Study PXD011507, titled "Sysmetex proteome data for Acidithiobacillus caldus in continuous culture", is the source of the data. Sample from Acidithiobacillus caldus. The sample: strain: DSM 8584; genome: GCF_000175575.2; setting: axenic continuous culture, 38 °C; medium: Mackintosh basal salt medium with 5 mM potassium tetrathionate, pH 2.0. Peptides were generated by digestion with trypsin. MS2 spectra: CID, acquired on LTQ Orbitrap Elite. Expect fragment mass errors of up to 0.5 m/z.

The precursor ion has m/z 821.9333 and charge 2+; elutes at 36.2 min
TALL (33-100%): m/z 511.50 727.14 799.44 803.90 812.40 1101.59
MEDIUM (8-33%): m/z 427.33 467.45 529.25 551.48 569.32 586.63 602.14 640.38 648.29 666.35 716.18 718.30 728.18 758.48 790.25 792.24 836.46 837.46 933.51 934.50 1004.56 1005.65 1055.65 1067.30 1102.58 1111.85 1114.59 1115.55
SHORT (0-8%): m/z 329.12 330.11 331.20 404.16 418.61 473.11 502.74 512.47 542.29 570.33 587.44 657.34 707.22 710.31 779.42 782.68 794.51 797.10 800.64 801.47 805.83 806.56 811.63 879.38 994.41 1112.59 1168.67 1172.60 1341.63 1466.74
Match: VIEEAPAPGIHPEQR
Estimated confidence: near certain, 99%
Alternative assignments: none
Modifications: none
Formula: C72H115N21O23
Precursor error: +2.8 ppm
Bond coverage: 9 of 14
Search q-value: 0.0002
Source protein: Biotin carboxylase (BAE27_11830, A0A1E7YWQ9)
Peaks accounted for: 529.25 is y4; 666.35 is y5; 779.42 is y6; 836.46 is y7; 933.51 is y8; 467.45 is y8^2; 1004.56 is y9; 502.74 is y9^2; 1101.59 is y10; 551.48 is y10^2; 1172.60 is y11; 716.18 is y13^2; 542.29 is b5; 710.31 is b7; 1114.59 is b11; 648.29 is y5-H2O; 837.46 is y7 M+1; 934.50 is y8 M+1; 1005.65 is y9 M+1; 1102.58 is y10 M+1; 1115.55 is b11 M+1